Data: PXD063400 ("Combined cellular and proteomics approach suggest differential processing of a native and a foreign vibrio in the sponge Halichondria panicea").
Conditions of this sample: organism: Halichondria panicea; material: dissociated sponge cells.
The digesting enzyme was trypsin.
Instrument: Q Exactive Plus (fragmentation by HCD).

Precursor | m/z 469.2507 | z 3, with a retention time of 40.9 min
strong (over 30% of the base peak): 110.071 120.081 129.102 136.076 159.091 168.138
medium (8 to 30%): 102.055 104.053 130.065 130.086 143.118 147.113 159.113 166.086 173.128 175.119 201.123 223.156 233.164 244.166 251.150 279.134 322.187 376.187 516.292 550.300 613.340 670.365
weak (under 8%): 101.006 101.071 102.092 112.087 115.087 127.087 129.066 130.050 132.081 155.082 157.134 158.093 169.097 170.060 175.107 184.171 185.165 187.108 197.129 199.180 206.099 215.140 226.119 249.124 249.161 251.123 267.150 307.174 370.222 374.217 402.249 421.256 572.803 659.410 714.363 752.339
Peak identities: {"175.119": "y1 +R", "402.249": "y3 +NI", "516.292": "y4 +N", "613.340": "y5 +P", "307.174": "y5(2+)", "670.365": "y6 +G", "251.150": "b2 +HL", "322.187": "b3 +A", "421.256": "b4 +V", "550.300": "b5 +E", "158.093": "y1-NH3", "223.156": "a2", "102.055": "imm E", "110.071": "imm H", "112.087": "imm R-NH3", "159.091": "imm W"}
Suggested sequence: HLAVEWGPNNIR, probability 0.99
PTMs: none | Error: +2.9 ppm | Cleavages seen: 9 of 11 | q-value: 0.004 | Observed mass: 1404.730 Da